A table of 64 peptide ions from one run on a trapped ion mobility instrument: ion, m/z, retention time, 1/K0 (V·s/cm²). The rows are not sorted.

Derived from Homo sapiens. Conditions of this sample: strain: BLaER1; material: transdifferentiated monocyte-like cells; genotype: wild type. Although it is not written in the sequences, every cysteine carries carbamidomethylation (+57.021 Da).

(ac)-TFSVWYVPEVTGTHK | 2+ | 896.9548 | 80.1 min | 1.125
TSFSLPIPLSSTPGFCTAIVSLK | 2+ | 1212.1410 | 91.2 min | 1.300
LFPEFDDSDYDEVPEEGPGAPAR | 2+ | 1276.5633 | 75.4 min | 1.265
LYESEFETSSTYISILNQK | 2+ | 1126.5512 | 79.8 min | 1.282
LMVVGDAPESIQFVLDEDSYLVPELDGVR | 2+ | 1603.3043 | 95.1 min | 1.516
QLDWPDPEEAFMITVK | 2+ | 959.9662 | 88.6 min | 1.134
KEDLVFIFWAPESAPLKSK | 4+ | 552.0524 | 80.9 min | 0.822
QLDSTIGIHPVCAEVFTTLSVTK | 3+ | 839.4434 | 80.2 min | 0.978
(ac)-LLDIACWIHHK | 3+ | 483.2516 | 83.1 min | 0.762
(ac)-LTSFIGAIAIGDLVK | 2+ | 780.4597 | 94.5 min | 1.096
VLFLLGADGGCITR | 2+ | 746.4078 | 77.0 min | 1.016
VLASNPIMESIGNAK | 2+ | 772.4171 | 64.0 min | 1.034
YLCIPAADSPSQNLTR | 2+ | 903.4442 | 57.3 min | 1.094
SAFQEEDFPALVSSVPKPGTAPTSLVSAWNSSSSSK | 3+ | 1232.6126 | 85.8 min | 1.194
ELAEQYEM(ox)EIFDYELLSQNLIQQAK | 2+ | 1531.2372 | 92.6 min | 1.453
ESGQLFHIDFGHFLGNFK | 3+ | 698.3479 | 85.8 min | 0.944
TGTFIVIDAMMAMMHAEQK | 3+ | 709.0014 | 92.6 min | 0.939
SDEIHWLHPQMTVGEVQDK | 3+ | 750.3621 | 58.7 min | 0.909
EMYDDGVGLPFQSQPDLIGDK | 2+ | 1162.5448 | 80.8 min | 1.252
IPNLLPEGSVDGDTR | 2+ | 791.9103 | 62.2 min | 0.992
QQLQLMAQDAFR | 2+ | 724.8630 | 63.3 min | 0.992
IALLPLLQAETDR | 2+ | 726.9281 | 85.0 min | 1.021
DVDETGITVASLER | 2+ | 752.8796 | 60.8 min | 0.994
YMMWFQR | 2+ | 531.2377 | 65.2 min | 0.856
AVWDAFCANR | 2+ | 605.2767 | 60.2 min | 0.876
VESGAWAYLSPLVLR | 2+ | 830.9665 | 87.1 min | 1.076
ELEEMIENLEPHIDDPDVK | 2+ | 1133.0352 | 81.2 min | 1.229
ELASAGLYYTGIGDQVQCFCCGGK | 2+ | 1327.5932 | 77.1 min | 1.334
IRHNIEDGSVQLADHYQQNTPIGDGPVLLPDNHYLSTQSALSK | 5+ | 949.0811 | 69.6 min | 1.043
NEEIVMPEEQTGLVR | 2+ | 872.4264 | 58.1 min | 1.072
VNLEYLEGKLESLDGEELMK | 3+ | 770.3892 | 85.4 min | 0.913
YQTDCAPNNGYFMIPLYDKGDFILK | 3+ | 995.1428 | 85.9 min | 0.974
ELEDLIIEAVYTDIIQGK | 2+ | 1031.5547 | 95.3 min | 1.198
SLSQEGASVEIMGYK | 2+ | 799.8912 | 54.8 min | 1.022
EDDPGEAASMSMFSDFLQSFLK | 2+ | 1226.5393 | 95.4 min | 1.300
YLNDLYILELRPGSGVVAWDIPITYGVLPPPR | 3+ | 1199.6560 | 94.0 min | 1.120
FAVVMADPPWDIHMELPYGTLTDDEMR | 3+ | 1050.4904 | 90.2 min | 1.057
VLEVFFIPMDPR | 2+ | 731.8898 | 88.2 min | 0.994
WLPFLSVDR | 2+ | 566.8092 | 81.5 min | 0.867
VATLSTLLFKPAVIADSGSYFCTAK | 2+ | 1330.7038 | 86.0 min | 1.432
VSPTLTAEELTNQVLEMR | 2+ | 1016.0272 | 87.0 min | 1.213
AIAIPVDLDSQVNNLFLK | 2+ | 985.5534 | 88.6 min | 1.183
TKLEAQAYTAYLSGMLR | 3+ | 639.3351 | 76.0 min | 0.860
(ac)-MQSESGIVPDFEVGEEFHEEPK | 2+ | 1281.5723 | 81.2 min | 1.321
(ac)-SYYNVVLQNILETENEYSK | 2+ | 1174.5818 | 92.7 min | 1.254
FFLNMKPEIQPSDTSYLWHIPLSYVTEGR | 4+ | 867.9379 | 89.4 min | 0.910
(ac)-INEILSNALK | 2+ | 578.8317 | 77.0 min | 0.911
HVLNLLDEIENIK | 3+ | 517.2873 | 82.3 min | 0.828
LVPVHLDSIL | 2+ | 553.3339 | 77.2 min | 0.880
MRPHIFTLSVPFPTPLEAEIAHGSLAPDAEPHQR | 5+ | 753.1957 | 83.0 min | 1.055
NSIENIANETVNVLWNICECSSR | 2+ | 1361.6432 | 93.0 min | 1.336
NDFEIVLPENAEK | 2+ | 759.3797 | 66.3 min | 0.992
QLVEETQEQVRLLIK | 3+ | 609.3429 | 76.9 min | 0.886
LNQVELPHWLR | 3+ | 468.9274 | 65.9 min | 0.786
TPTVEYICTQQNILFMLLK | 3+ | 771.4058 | 93.2 min | 0.976
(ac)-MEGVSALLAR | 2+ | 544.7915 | 84.7 min | 0.912
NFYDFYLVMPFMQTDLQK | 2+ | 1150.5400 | 94.5 min | 1.265
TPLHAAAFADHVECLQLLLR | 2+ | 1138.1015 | 78.0 min | 1.348
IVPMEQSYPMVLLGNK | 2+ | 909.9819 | 78.6 min | 1.111
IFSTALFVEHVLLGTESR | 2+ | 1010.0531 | 89.4 min | 1.269
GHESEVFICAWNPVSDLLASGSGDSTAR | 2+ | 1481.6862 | 87.5 min | 1.421
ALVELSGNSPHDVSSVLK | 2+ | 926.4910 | 58.7 min | 1.148
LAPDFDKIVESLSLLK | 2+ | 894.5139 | 90.6 min | 1.189
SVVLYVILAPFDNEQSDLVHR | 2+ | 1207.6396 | 89.1 min | 1.350